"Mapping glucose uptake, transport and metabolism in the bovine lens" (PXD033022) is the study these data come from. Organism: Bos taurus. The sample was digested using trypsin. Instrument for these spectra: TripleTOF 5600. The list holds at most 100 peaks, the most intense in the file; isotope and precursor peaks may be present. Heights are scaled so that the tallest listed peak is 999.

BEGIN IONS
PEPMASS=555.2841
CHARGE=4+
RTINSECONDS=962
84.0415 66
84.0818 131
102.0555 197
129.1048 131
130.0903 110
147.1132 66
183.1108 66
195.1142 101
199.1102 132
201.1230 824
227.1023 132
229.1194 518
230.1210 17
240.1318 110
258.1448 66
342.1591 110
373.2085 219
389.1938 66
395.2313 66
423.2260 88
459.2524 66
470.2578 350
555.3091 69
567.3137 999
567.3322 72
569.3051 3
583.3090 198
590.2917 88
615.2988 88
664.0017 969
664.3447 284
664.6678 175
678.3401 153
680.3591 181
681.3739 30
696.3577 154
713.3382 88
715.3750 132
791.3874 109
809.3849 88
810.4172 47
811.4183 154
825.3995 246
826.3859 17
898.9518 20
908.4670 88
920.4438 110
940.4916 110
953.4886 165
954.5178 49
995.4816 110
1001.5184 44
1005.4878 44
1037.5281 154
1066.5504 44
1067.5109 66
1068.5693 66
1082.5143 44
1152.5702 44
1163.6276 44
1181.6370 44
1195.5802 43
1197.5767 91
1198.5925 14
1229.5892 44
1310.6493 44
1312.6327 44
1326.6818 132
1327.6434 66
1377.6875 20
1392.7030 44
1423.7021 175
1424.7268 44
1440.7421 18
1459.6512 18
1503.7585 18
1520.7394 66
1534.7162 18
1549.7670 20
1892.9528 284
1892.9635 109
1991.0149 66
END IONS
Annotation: 147.1132 [y1 +K], 373.2085 [y3 +PE], 470.2578 [y4 +P], 567.3137 [y5 +P], 696.3577 [y6 +E], 825.3995 [y7 +E], 953.4886 [y8 +K], 1310.6493 [y11 +EVE], 1892.9528 [y16], 664.0017 [y17+++ +P], 229.1194 [b2 +VE], 423.2260 [b4 +PP], 908.4670 [b8], 1037.5281 [b9 +E], 258.1448 [y2-H2O], 678.3401 [y6-H2O], 1549.7670 [y13-H2O], 201.1230 [a2], 395.2313 [a4], 195.1142 [internal-PP], 227.1023 [internal-EP], 583.3090 [internal-PEVEK], 680.3591 [internal-PPEVEK], 84.0818 [Imm-K-NH3], 102.0555 [Imm-E], 230.1210 [b2 isotope]
Candidate sequences: {"VEPPEVEKEVEKEEPPPEK": 0.99}
Modified residues: none
Molecular formula: C98H156N22O36
Calculated monoisotopic mass: 2217.1053 Da
Matched intensity: 61%
Taxon: Bos taurus
Order taken from the database: V1-E2, E5-K8, V10-E11, P17-E18